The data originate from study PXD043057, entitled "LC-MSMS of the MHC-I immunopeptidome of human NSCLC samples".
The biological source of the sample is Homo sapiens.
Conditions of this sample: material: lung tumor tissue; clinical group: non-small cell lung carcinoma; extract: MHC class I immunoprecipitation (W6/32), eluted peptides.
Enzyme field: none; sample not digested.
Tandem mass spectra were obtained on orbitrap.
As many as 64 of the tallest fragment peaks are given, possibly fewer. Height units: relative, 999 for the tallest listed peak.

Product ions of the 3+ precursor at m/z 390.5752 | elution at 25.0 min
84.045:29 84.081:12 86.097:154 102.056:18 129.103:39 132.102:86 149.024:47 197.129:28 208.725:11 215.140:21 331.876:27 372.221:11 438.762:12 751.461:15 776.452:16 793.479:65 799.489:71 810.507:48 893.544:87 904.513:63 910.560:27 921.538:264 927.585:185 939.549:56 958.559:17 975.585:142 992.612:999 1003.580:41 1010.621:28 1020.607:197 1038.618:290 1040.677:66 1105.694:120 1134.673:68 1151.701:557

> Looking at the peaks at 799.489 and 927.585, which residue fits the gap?
The interval measures 128.096 and matches lysine (K), residue mass 128.095.

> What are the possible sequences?
ELKRQRQVL
Match confidence: 98%

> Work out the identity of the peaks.
y1 +L at 132.102; y6 at 799.489; y7 +K at 927.585; y8 +L at 1040.677; b7 at 939.549; b8 +V at 1038.618; y7-NH3 at 910.560; b6-H2O at 793.479; b7-H2O at 921.538; b8-H2O at 1020.607; a1 at 102.056; a2 at 215.140; a8 at 1010.621; imm E-H2O at 84.045; imm K-NH3 at 84.081; imm L/I at 86.097

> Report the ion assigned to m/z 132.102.
The peak at m/z 132.102 is the ion y1, which here means the last residue (L), charge 1+.